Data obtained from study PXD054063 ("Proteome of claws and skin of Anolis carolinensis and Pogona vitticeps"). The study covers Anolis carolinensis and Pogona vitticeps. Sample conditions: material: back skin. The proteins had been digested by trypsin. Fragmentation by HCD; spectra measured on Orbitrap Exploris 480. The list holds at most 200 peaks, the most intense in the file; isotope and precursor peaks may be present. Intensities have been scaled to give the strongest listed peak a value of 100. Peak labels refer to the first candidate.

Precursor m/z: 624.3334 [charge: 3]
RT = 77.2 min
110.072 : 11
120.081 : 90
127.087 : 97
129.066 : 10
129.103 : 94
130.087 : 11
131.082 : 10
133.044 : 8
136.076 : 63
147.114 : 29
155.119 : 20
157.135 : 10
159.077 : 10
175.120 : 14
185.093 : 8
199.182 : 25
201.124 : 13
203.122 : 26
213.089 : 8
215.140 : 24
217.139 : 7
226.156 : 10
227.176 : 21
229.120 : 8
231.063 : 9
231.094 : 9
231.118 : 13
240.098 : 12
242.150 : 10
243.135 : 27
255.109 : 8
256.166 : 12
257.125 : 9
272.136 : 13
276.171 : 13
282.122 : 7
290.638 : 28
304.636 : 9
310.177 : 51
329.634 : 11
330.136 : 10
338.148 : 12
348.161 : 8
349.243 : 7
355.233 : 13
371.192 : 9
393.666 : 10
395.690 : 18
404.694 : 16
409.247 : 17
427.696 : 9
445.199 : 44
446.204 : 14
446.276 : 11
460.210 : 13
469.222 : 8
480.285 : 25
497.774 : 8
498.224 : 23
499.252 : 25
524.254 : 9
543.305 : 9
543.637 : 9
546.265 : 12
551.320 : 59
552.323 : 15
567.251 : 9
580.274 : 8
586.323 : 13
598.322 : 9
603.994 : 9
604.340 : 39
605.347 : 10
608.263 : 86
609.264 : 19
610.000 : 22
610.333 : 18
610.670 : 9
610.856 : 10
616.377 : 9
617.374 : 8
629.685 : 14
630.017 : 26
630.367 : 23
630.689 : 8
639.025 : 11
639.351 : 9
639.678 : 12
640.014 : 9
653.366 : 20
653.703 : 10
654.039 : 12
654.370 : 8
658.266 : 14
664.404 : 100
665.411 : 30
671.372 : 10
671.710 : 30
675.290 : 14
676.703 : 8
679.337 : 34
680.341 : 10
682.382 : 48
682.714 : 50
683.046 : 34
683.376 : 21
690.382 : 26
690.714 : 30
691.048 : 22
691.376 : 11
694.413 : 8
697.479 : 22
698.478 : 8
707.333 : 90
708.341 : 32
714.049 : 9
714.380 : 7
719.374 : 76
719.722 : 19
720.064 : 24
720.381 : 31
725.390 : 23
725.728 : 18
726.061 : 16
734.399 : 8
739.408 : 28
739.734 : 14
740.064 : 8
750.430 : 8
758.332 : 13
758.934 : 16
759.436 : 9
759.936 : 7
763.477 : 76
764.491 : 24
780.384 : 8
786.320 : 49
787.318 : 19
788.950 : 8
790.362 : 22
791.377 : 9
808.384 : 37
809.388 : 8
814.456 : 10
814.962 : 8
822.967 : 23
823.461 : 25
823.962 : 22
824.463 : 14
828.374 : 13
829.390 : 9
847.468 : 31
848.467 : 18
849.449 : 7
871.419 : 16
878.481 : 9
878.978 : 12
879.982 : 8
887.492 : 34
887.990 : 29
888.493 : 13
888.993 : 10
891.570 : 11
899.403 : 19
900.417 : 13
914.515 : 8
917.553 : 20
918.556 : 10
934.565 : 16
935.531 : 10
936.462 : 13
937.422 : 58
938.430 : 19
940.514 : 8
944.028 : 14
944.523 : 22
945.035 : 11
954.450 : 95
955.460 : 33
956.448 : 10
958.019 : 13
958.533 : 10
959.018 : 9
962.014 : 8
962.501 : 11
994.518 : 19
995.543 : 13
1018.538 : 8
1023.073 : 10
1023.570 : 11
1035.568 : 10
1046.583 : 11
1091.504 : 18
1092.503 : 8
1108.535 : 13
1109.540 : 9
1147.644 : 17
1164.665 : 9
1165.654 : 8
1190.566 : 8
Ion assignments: 147.114 y1 +K, 310.177 y2 +Y, 409.247 y3 +V, 480.285 y4 +A, 551.320 y5 +A, 664.404 y6 +L, 763.477 y7 +V, 934.565 y8 +K[+43.0058], 1164.665 y10 +TE, 445.199 b3 +RC[+57.0215]Q, 608.263 b4 +Y, 304.636 b4(2+), 707.333 b5 +V, 808.384 b6 +T, 404.694 b6(2+), 937.422 b7 +E, 469.222 b7(2+), 1108.535 b8 +K[+43.0058], 129.103 y1-18, 130.087 y1-17, 917.553 y8-17, 1046.583 y9-17, 1147.644 y10-17, 790.362 b6-18, 395.690 b6-18(2+), 460.210 b7-18(2+), 1091.504 b8-17, 1190.566 b9-17, 679.337 a5, 780.384 a6, 242.150 int(AAV), 256.166 int(LAA), 355.233 int(VLAA), 133.044 Imm-C(cam), 136.076 Imm-Y, 446.204 b3 M+1, 552.323 y5 M+1, 609.264 b4 M+1, 665.411 y6 M+1, 680.341 a5 M+1, 708.341 b5 M+1, 809.388 b6 M+1, 918.556 y8-17 M+1, 938.430 b7 M+1, 1092.503 b8-17 M+1, 1109.540 b8 M+1
Best candidate: RC[+57.0215]QYVTEK[+43.0058]VLAAVYK (90%)
Cleavages seen: 12 of 14
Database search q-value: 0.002
Neutral mass: 1869.978 Da